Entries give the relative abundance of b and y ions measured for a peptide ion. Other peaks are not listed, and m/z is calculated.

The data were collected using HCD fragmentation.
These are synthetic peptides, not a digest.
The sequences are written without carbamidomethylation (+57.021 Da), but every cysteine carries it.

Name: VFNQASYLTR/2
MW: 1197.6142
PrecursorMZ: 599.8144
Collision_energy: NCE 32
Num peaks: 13
175.119 419 y1
247.144 667 b2
276.167 252 y2
361.187 165 b3
389.251 280 y3
489.246 48 b4
552.314 297 y4
560.283 42 b5
639.346 947 y5
710.383 999 y6
838.442 418 y7
952.485 514 y8
1099.553 26 y9

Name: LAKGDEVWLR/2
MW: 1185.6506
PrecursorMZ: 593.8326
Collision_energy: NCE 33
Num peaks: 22
175.119 122 y1
185.128 80 b2
243.140 3 b5²⁺
288.203 43 y2
313.223 19 b3
370.245 36 b4
450.235 2 b8²⁺
474.282 98 y3
485.272 30 b5
501.772 975 y8²⁺
506.777 6 b9²⁺
537.291 338 y9²⁺
573.351 116 y4
614.314 13 b6
702.393 201 y5
713.383 12 b7
817.420 130 y6
874.442 999 y7
899.462 13 b8
1002.537 238 y8
1012.546 7 b9
1073.574 64 y9

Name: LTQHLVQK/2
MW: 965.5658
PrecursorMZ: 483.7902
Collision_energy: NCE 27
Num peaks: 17
147.113 383 y1
215.139 316 b2
275.171 194 y2
312.695 42 y5²⁺
343.198 19 b3
374.240 220 y3
376.724 235 y6²⁺
410.737 49 b7²⁺
427.248 999 y7²⁺
480.257 151 b4
487.324 256 y4
593.341 269 b5
624.383 639 y5
692.409 362 b6
752.441 525 y6
820.468 294 b7
853.489 265 y7